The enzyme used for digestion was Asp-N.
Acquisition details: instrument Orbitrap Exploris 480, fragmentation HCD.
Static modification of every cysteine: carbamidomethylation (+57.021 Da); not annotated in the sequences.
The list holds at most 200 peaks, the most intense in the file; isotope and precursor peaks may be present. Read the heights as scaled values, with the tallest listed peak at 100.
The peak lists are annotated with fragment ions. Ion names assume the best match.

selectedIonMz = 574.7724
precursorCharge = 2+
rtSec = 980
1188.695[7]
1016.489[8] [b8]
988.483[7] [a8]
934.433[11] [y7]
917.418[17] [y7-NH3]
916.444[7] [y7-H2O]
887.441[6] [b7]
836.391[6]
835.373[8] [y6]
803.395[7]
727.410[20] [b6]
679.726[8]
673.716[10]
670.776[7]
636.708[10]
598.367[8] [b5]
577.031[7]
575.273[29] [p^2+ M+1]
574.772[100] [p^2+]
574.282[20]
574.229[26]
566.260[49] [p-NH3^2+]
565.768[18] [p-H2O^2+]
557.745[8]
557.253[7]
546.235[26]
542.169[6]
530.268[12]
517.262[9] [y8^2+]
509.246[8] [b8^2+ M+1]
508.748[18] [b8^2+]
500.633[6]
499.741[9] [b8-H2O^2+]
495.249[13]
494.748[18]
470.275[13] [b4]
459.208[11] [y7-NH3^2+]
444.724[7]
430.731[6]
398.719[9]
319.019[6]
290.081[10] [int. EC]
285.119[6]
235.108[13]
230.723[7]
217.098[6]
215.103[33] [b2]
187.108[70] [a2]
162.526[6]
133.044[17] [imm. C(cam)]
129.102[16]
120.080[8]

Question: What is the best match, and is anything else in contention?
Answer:
#1 DVVRKECEN (prob. 99%)